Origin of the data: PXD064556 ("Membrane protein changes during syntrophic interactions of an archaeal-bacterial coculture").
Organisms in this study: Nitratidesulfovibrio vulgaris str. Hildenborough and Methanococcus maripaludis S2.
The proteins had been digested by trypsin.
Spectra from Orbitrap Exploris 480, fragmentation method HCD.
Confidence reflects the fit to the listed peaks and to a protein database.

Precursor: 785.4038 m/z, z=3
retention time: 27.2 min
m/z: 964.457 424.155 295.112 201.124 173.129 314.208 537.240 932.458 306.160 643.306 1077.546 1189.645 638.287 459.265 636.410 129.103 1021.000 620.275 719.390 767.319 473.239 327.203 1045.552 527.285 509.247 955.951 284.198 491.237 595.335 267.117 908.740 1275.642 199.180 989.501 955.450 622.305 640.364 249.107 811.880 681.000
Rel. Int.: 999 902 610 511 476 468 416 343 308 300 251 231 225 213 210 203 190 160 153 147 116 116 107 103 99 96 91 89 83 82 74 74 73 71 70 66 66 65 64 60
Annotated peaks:
173.129: a2
201.124: b2
306.160: y2
314.208: b3
681.000: y19(3+)
719.390: y6
932.458: y18-64(2+)
955.450: y18-18(2+)
955.951: y18-17(2+)
964.457: y18(2+)
1021.000: y19(2+)
1077.546: y20(2+)
1275.642: y12
Assignment: TVIIPM(ox)DHGVSSGPLDGIKDMR
Reliability: low, 45%
Other possibilities: TVIIPM(ox)DHGVSSGPLDGLKDMR, low, 45%
Neutral mass: 2353.190 Da